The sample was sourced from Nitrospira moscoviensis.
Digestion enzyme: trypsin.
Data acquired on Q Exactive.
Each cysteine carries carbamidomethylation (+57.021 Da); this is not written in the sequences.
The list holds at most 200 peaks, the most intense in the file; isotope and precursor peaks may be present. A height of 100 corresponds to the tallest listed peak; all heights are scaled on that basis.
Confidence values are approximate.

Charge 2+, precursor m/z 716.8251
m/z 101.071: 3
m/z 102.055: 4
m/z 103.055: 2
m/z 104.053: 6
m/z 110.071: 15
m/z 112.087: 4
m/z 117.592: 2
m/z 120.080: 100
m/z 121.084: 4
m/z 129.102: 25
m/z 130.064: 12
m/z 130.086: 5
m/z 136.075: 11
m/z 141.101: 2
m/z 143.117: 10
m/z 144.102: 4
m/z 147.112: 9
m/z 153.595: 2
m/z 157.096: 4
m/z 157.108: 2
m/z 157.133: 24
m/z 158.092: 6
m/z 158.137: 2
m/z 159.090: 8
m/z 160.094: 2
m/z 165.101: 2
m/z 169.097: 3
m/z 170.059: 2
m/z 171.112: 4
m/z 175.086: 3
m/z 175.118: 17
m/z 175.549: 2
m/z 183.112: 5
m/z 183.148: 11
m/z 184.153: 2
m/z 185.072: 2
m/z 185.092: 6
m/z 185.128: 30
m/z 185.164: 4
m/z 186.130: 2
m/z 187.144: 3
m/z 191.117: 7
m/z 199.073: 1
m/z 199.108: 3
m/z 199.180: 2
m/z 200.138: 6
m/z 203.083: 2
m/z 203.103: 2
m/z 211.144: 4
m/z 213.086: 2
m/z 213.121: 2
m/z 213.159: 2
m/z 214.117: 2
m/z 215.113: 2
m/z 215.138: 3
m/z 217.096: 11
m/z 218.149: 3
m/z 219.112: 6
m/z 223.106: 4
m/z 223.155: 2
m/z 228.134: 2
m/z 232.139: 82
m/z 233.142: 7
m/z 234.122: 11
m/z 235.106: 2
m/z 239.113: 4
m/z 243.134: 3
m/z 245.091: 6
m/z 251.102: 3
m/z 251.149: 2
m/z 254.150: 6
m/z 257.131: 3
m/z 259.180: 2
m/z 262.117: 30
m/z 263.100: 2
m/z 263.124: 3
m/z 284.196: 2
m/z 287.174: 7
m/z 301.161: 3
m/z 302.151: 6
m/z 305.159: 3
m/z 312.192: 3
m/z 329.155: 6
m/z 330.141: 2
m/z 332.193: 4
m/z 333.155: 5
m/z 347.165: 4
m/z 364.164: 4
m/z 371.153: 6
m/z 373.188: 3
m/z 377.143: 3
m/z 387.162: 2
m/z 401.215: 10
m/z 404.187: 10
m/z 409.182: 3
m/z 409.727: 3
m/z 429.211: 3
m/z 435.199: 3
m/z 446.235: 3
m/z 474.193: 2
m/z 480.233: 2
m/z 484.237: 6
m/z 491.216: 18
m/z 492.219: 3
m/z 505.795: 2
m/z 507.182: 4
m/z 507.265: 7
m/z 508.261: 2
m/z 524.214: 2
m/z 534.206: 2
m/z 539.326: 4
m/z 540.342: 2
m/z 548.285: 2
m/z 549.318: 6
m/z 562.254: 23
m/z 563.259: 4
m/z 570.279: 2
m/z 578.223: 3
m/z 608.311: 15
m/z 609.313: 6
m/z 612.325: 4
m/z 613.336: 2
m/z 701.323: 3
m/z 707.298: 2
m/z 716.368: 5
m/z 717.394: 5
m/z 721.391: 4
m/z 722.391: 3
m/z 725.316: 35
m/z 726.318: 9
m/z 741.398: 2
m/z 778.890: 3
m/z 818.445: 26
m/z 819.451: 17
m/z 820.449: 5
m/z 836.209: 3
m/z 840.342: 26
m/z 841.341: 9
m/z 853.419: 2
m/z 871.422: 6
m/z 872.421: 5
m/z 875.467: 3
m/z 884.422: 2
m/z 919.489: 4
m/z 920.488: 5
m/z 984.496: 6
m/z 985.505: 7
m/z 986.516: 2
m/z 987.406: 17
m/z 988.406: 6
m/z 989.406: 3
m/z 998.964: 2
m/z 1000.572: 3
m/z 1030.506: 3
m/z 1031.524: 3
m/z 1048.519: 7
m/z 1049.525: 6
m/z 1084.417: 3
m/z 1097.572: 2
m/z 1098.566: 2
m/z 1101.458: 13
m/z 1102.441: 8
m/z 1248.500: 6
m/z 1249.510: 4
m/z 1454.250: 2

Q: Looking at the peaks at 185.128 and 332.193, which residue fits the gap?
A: gap=147.065; residue=phenylalanine (F); residue mass=147.068

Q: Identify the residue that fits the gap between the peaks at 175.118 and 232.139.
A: They sit 57.021 apart, and that matches glycine (G) (residue mass 57.021).

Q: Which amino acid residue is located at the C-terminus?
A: R, that is, arginine.

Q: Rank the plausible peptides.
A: LAFNFDYASGDGR
Estimated confidence: confident, 99%

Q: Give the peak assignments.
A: 112.087 R-NH3 immonium; 120.080 F immonium; 121.084 F immonium M+1; 136.075 Y immonium; 157.108 y1-H2O; 157.133 a2; 158.092 y1-NH3; 158.137 a2 M+1; 175.118 y1; 185.128 b2; 186.130 b2 M+1; 191.117 internal AF-CO; 215.113 y2-NH3; 219.112 internal AF; 232.139 y2; 233.142 y2 M+1; 234.122 internal FN-CO; 235.106 internal YA; 262.117 internal FN; 263.100 internal FD; 329.155 y3-H2O; 330.141 y3-NH3; 332.193 b3; 333.155 internal AFN; 347.165 y3; 377.143 internal NFD; 387.162 y4-NH3; 404.187 y4; 409.182 internal FNF; 429.211 b4-NH3; 446.235 b4; 474.193 y5-NH3; 491.216 y5; 492.219 y5 M+1; 524.214 internal FNFD; 562.254 y6; 563.259 y6 M+1; 707.298 y7-H2O; 725.316 y7; 726.318 y7 M+1; 840.342 y8; 841.341 y8 M+1; 987.406 y9; 988.406 y9 M+1; 989.406 y9 M+2; 1084.417 y10-NH3; 1101.458 y10
Further peaks fit a co-eluting peptide: GLMAKPSGEIIETPITANFR, 3+, precursor 715.71. Ions: 171.112 b2; 302.151 b3; 373.188 b4; 507.265 y4; 608.311 y5; 721.391 y6; 818.445 y7; 871.422 b9; 919.489 y8